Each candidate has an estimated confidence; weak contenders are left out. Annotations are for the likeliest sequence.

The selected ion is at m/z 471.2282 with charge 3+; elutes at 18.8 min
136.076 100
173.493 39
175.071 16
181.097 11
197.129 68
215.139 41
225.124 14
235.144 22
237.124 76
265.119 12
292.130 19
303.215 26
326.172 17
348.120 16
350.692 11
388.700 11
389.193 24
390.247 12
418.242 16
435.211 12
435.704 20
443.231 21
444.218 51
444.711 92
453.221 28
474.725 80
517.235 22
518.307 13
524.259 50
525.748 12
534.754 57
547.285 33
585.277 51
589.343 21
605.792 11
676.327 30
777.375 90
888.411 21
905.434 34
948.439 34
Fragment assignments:
303.215  y2
418.242  y3
547.285  y4
676.327  y5
777.375  y6
389.193  y6^2
905.434  y7
453.221  y7^2
534.754  y8^2
585.277  y9^2
888.411  y7-NH3
444.218  y7-H2O^2
444.711  y7-NH3^2
525.748  y8-H2O^2
225.124  b2-H2O
326.172  b3-H2O
215.139  a2
237.124  internal-TY-CO
265.119  internal-TY
292.130  internal-YQ
136.076  imm Y
Suggested sequence: ELTYQTEEDRK, 99%
PTMs: none
Calculated monoisotopic mass: 1410.6627 Da
Intensity explained: 63%
Bond coverage: 8 of 10
Precursor neutral mass: 1410.663 Da
Order taken from the database: E1-L2, R10-K11

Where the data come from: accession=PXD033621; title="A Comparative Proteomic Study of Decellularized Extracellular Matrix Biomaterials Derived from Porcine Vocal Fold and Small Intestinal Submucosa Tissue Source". Material from Sus scrofa was analysed. Conditions of this sample: material: vocal fold; treatment: native (not decellularized). Proteins were proteolysed with trypsin. Spectra were acquired on Orbitrap Fusion.